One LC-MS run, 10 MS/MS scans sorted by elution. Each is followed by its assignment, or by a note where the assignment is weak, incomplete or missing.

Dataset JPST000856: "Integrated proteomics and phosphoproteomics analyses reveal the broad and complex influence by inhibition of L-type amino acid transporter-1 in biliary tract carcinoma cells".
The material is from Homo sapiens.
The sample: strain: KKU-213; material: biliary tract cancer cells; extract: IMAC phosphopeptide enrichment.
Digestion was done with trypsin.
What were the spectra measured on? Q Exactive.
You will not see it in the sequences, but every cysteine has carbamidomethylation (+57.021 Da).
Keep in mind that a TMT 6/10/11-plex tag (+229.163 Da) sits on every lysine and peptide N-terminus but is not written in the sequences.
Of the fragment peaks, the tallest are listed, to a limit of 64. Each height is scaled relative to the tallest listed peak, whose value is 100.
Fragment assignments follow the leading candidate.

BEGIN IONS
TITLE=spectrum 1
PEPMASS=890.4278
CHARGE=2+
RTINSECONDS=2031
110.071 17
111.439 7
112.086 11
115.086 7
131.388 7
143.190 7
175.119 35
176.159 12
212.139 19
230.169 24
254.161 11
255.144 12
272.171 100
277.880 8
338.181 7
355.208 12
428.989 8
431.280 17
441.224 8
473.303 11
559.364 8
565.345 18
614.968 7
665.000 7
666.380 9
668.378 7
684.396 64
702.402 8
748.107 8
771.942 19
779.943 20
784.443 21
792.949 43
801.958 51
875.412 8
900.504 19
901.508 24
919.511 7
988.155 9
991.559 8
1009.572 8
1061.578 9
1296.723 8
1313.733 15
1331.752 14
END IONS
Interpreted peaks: 175.12 [y_1 +R] | 272.17 [y_2 +P] | 473.30 [b_2 +SR] | 254.16 [y_2-H2O] | 255.14 [y_2-NH3] | 355.21 [y_3-H3PO4] | 565.35 [y_5-H3PO4] | 702.40 [y_6-H3PO4] | 900.50 [y_8-H3PO4] | 684.40 [b_4-H3PO4] | 110.07 [Imm-H] | 112.09 [Imm-R-NH3] | 230.17 [whole tag]
Hits:
  SRQT[Phospho]PTHPLT[Phospho]PR (prob. 0.95)
Elemental formula: C67[13C]4H121N22[15N]O26P2; Calculated monoisotopic mass: 1778.8433 Da; Precursor neutral mass: 1778.841 Da

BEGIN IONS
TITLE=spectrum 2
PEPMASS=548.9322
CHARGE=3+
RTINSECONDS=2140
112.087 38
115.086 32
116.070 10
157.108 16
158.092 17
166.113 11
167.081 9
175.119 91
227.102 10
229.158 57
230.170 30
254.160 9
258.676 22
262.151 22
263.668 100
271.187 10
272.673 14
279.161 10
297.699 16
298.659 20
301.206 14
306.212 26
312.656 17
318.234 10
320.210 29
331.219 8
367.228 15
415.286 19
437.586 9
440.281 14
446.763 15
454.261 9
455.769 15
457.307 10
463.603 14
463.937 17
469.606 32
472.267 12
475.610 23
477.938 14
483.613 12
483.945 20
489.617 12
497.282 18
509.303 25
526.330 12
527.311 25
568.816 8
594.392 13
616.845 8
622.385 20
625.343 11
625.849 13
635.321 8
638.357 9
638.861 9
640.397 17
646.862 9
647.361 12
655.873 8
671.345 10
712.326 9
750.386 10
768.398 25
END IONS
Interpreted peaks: 175.12 [y_1 +R] | 331.22 [y_2 +R] | 166.11 [y_2^2] | 279.16 [y_4^2 +PE] | 301.21 [b_1 +A] | 457.31 [b_2 +R] | 229.16 [b_2^2] | 312.66 [b_3^2 +S[Phospho]] | 157.11 [y_1-H2O] | 158.09 [y_1-NH3] | 440.28 [b_2-NH3] | 526.33 [b_3-H3PO4] | 263.67 [b_3-H3PO4^2] | 320.21 [b_4-H3PO4^2] | 112.09 [Imm-R-NH3] | 230.17 [whole tag]
Hits:
  ARS[Phospho]LPSS[Phospho]PERR (prob. 0.45)
  ARSLPS[Phospho]S[Phospho]PERR (prob. 0.30)
  ARS[Phospho]LPS[Phospho]SPERR (prob. 0.25)
Same sequence; the site is what is uncertain.
Precursor neutral mass: 1643.775 Da

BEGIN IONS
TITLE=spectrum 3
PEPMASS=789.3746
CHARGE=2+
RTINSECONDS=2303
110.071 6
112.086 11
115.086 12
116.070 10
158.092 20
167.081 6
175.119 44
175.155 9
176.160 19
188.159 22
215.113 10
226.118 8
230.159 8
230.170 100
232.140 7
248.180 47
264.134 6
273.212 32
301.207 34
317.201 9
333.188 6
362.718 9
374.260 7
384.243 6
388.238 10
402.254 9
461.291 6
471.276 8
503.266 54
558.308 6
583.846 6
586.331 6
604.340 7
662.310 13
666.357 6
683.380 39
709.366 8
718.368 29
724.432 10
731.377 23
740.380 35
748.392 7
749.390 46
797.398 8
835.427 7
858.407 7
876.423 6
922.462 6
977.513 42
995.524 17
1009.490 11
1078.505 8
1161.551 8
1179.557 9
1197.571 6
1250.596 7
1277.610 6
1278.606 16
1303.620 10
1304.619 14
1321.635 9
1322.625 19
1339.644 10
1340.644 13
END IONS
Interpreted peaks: 175.12 [y_1 +R] | 232.14 [y_2 +G] | 333.19 [y_3 +T] | 604.34 [y_6 +LSA] | 748.39 [y_8 +GS] | 835.43 [y_9 +S] | 922.46 [y_10 +S] | 1009.49 [y_11 +S] | 301.21 [b_1 +A] | 402.25 [b_2 +T] | 158.09 [y_1-NH3] | 215.11 [y_2-NH3] | 586.33 [y_6-H2O] | 1078.51 [y_12-H3PO4] | 1179.56 [y_13-H3PO4] | 384.24 [b_2-H2O] | 471.28 [b_3-H3PO4] | 558.31 [b_4-H3PO4] | 876.42 [b_8-H3PO4] | 273.21 [a_1] | 374.26 [a_2] | 740.38 [precursor-H3PO4^2] | 112.09 [Imm-R-NH3] | 230.17 [whole tag]
Hits:
  ATS[Phospho]SSSGSLSATGR (prob. 0.90)
Elemental formula: C56[13C]4H106N18[15N]O28P; Calculated monoisotopic mass: 1576.7297 Da; Precursor neutral mass: 1576.735 Da

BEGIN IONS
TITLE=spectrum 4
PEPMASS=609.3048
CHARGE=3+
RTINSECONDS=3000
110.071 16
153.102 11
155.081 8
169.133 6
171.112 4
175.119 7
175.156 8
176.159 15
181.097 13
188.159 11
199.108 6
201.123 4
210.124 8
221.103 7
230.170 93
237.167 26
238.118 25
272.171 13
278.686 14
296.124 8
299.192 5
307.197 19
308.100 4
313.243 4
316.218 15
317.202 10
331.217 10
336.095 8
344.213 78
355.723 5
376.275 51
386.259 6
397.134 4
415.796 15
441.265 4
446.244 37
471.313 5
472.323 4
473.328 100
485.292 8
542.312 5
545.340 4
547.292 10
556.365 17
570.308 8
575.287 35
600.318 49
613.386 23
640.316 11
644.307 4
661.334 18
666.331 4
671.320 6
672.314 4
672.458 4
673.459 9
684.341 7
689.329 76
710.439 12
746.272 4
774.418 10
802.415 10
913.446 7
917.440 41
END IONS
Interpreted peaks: 376.28 [y_1 +K] | 473.33 [y_2 +P] | 237.17 [y_2^2] | 331.22 [b_1 +T] | 446.24 [b_2 +D] | 575.29 [b_3 +E] | 689.33 [b_4 +N] | 802.42 [b_5 +I] | 917.44 [b_6 +D] | 556.37 [y_3-H3PO4] | 278.69 [y_3-H3PO4^2] | 613.39 [y_4-H3PO4] | 307.20 [y_4-H3PO4^2] | 710.44 [y_5-H3PO4] | 355.72 [y_5-H3PO4^2] | 671.32 [b_4-H2O] | 547.29 [a_3] | 661.33 [a_4] | 774.42 [a_5] | 913.45 [precursor^2] | 155.08 [internal PG] | 171.11 [internal TP-CO] | 181.10 [internal TP-H2O] | 199.11 [internal TP] | 336.10 [internal PGT[Phospho]] | 230.17 [whole tag]
Hits:
  TDENIDTPGT[Phospho]PK (prob. 0.99)
Elemental formula: C69[13C]8H127N16[15N]2O30P; Calculated monoisotopic mass: 1824.8912 Da; Precursor neutral mass: 1824.893 Da

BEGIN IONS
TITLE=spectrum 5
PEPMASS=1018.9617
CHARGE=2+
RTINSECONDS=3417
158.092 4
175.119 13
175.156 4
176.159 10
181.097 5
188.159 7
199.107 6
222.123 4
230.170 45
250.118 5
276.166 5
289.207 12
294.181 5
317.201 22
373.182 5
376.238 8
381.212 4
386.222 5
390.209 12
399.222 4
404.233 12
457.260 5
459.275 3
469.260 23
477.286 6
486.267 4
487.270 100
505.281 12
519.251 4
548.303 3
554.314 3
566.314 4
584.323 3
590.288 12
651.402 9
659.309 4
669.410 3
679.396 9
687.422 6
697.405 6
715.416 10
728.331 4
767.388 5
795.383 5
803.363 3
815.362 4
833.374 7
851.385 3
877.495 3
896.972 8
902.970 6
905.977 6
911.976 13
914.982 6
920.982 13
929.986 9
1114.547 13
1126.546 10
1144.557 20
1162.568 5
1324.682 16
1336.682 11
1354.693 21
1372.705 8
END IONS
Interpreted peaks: 175.12 [y_1 +R] | 276.17 [y_2 +T] | 390.21 [y_3 +N] | 519.25 [y_4 +E] | 590.29 [y_5 +A] | 317.20 [b_1 +S] | 404.23 [b_2 +S] | 795.38 [b_5 +T[Phospho]PL] | 158.09 [y_1-NH3] | 373.18 [y_3-NH3] | 659.31 [y_6-H3PO4] | 833.37 [y_8-H3PO4] | 1144.56 [y_11-H3PO4] | 1354.69 [y_13-H3PO4] | 386.22 [b_2-H2O] | 487.27 [b_3-H3PO4] | 584.32 [b_4-H3PO4] | 697.41 [b_5-H3PO4] | 289.21 [a_1] | 376.24 [a_2] | 767.39 [a_5] | 181.10 [internal PT-H2O] | 199.11 [internal PT] | 399.22 [internal PTIS] | 230.17 [whole tag]
Hits:
  SST[Phospho]PLPTISSS[Phospho]AENTR (prob. 0.65)
  SST[Phospho]PLPT[Phospho]ISSSAENTR (prob. 0.10)
  SST[Phospho]PLPTIS[Phospho]SSAENTR (prob. 0.10)
  SST[Phospho]PLPTISS[Phospho]SAENTR (prob. 0.10)
Same sequence; the site is what is uncertain.
Precursor neutral mass: 2035.909 Da

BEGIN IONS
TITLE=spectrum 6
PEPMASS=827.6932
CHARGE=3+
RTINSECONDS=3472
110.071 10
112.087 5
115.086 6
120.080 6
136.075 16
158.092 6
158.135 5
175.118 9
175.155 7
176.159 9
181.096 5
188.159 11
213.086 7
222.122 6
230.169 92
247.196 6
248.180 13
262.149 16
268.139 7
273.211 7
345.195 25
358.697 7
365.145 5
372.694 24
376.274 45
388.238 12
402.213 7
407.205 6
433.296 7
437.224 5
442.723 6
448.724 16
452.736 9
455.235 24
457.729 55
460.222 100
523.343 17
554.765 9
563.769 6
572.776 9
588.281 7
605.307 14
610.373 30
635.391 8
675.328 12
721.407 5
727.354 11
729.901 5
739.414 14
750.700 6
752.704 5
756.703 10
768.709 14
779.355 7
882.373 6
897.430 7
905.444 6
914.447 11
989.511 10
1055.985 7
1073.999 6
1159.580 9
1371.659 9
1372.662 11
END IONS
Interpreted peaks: 376.27 [y_1 +K] | 523.34 [y_2 +F] | 610.37 [y_3 +S] | 739.41 [y_4 +E] | 989.51 [y_6 +YS] | 345.20 [b_1 +D] | 460.22 [b_2 +D] | 588.28 [b_3 +Q] | 372.69 [b_4^2 +R] | 721.41 [y_4-H2O] | 1159.58 [y_8-H3PO4] | 1371.66 [y_10-H3PO4] | 727.35 [b_4-NH3] | 407.21 [b_5-H2O^2] | 914.45 [b_6-H3PO4] | 457.73 [b_6-H3PO4^2] | 563.77 [b_8-H3PO4^2] | 213.09 [internal PD] | 112.09 [Imm-R-NH3] | 120.08 [Imm-F] | 136.08 [Imm-Y] | 230.17 [whole tag] | 1372.66 [y_10-H3PO4 iso1]
Hits:
  DDQRST[Phospho]PDS[Phospho]TYSESFK (prob. 0.25)
  DDQRS[Phospho]TPDS[Phospho]TYSESFK (prob. 0.25)
  DDQRST[Phospho]PDST[Phospho]YSESFK (prob. 0.20)
  DDQRS[Phospho]TPDST[Phospho]YSESFK (prob. 0.20)
Same sequence; the site is what is uncertain.
Precursor neutral mass: 2480.058 Da

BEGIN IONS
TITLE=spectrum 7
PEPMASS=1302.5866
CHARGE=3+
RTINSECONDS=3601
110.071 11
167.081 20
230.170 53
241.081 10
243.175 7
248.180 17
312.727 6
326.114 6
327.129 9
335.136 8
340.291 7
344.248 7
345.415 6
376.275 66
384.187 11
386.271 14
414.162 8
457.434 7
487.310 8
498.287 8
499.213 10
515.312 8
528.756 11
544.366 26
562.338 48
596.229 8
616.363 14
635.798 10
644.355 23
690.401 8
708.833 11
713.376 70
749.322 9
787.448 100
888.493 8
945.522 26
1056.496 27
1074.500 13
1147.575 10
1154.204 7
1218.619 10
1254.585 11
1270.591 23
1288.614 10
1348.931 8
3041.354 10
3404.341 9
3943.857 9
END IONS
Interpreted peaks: 376.28 [y_1 +K] | 562.34 [y_3 +GE] | 690.40 [y_4 +Q] | 787.45 [y_5 +P] | 888.49 [y_6 +T] | 945.52 [y_7 +G] | 1147.58 [y_9 +SD] | 1218.62 [y_10 +A] | 386.27 [b_1 +R] | 515.31 [b_2 +E] | 644.36 [b_3 +E] | 487.31 [y_2-H2O] | 498.29 [b_2-NH3] | 713.38 [b_4-H3PO4] | 1056.50 [b_7-H3PO4] | 528.76 [b_7-H3PO4^2] | 1270.59 [b_9-H3PO4] | 635.80 [b_9-H3PO4^2] | 616.36 [a_3] | 384.19 [internal PSAQ] | 499.21 [internal PSAQD] | 230.17 [whole tag]
Hits:
  REES[Phospho]PMDVDQPS[Phospho]PSAQDTQSIASDGTPQGEK (prob. 0.50)
  REES[Phospho]PMDVDQPSPS[Phospho]AQDTQSIASDGTPQGEK (prob. 0.10)
  REES[Phospho]PMDVDQPSPSAQDTQS[Phospho]IASDGTPQGEK (prob. 0.10)
  REES[Phospho]PMDVDQPSPSAQDT[Phospho]QSIASDGTPQGEK (prob. 0.10)
  something else (prob. 0.20)
Same sequence; the site is what is uncertain.
Precursor neutral mass: 3904.738 Da

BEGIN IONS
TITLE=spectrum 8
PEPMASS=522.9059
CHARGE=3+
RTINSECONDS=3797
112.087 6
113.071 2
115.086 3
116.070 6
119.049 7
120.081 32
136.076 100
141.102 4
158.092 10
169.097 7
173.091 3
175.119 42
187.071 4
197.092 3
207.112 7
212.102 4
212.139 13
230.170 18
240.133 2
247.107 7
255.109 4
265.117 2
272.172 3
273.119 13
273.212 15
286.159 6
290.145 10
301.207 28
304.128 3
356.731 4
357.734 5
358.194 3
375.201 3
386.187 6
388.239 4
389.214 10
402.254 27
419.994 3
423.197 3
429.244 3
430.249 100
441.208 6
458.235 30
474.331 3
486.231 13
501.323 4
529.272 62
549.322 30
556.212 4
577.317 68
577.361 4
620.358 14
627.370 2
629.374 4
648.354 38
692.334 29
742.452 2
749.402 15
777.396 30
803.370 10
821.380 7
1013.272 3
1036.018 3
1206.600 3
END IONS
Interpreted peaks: 175.12 [y_1 +R] | 290.15 [y_2 +D] | 389.21 [y_3 +V] | 556.21 [y_4 +S[Phospho]] | 301.21 [b_1 +A] | 430.25 [b_2 +E] | 577.32 [b_3 +F] | 648.35 [b_4 +A] | 777.40 [b_5 +E] | 158.09 [y_1-NH3] | 273.12 [y_2-NH3] | 458.24 [y_4-H3PO4] | 529.27 [y_5-H3PO4] | 692.33 [y_6-H3PO4] | 821.38 [y_7-H3PO4] | 273.21 [a_1] | 402.25 [a_2] | 549.32 [a_3] | 620.36 [a_4] | 749.40 [a_5] | 112.09 [Imm-R-NH3] | 120.08 [Imm-F] | 136.08 [Imm-Y] | 230.17 [whole tag]
Hits:
  AEFAEYAS[Phospho]VDR (prob. 0.99)
Elemental formula: C63[13C]4H101N15[15N]O25P; Calculated monoisotopic mass: 1565.6966 Da; Precursor neutral mass: 1565.696 Da

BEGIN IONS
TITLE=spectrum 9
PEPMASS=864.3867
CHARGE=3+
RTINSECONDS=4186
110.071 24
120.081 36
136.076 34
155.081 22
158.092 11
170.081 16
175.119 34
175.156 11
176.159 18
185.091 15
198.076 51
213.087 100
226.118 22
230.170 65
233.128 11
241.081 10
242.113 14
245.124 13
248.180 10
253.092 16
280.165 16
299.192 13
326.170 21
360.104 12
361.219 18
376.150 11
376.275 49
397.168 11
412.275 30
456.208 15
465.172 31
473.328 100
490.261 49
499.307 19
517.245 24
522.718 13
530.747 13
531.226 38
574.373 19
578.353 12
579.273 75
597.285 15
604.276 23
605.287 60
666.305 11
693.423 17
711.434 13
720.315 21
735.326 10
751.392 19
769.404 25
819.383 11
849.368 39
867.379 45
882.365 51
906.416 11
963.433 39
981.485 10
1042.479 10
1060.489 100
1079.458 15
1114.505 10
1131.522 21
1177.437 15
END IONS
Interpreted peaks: 175.12 [y_1 +R] | 361.22 [y_3 +VS] | 490.26 [y_4 +E] | 605.29 [y_5 +D] | 720.32 [y_6 +D] | 819.38 [y_7 +V] | 906.42 [y_8 +S] | 963.43 [y_9 +G] | 1060.49 [y_10 +P] | 530.75 [y_10^2] | 1131.52 [y_11 +A] | 397.17 [b_1 +S[Phospho]] | 597.29 [b_3 +IS] | 1177.44 [b_8] | 158.09 [y_1-NH3] | 245.12 [y_2-NH3] | 1042.48 [y_10-H2O] | 1114.51 [y_11-NH3] | 412.28 [b_2-H3PO4] | 499.31 [b_3-H3PO4] | 579.27 [b_3-H2O] | 666.31 [b_4-H3PO4] | 867.38 [b_6-H3PO4] | 1079.46 [b_8-H3PO4] | 226.12 [internal APG] | 242.11 [internal PGS] | 326.17 [internal PDL] | 360.10 [internal DDE] | 456.21 [internal PGSVD] | 230.17 [whole tag]
Hits:
  S[Phospho]ISS[Phospho]SNPDLAVAPGSVDDEVSR (prob. 0.50)
  S[Phospho]ISSS[Phospho]NPDLAVAPGSVDDEVSR (prob. 0.45)
Same sequence; the site is what is uncertain.
Precursor neutral mass: 2590.138 Da

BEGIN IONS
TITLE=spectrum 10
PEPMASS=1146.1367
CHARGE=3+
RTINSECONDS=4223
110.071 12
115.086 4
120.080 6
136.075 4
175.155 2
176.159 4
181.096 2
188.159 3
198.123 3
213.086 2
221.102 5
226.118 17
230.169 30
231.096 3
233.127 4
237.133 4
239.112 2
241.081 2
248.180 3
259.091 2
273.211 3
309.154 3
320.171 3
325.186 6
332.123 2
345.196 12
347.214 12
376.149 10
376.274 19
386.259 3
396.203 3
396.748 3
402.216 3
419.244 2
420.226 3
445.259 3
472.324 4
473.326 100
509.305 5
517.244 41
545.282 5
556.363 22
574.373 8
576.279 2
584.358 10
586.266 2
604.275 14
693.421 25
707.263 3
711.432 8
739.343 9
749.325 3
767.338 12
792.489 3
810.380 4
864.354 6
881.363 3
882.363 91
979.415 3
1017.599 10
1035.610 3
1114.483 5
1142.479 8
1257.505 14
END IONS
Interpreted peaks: 376.27 [y_1 +K] | 473.33 [y_2 +P] | 396.20 [y_4^2 +HT[Phospho]] | 345.20 [b_1 +D] | 402.22 [b_2 +G] | 517.24 [b_3 +D] | 604.28 [b_4 +S] | 767.34 [b_5 +Y] | 882.36 [b_6 +D] | 979.42 [b_7 +P] | 1142.48 [b_8 +Y] | 1257.51 [b_9 +D] | 556.36 [y_3-H3PO4] | 693.42 [y_4-H3PO4] | 347.21 [y_4-H3PO4^2] | 792.49 [y_5-H3PO4] | 396.75 [y_5-H3PO4^2] | 1017.60 [y_7-H3PO4] | 509.31 [y_7-H3PO4^2] | 586.27 [b_4-H2O] | 749.33 [b_5-H2O] | 864.35 [b_6-H2O] | 576.28 [a_4] | 739.34 [a_5] | 1114.48 [a_8] | 198.12 [internal PQ-CO] | 213.09 [internal DP] | 226.12 [internal PQ] | 231.10 [internal TE] | 237.13 [internal VH] | 241.08 [internal EE-H2O] | 259.09 [internal EE] | 325.19 [internal PQV] | 376.15 [internal YDP] | 110.07 [Imm-H] | 120.08 [Imm-F] | 136.08 [Imm-Y] | 230.17 [whole tag]
Hits:
  DGDSYDPYDFS[Phospho]DTEEEM[Oxidation]PQVHT[Phospho]PK (prob. 0.55)
  DGDSYDPYDFSDT[Phospho]EEEM[Oxidation]PQVHT[Phospho]PK (prob. 0.45)
Same sequence; the site is what is uncertain.
Precursor neutral mass: 3435.388 Da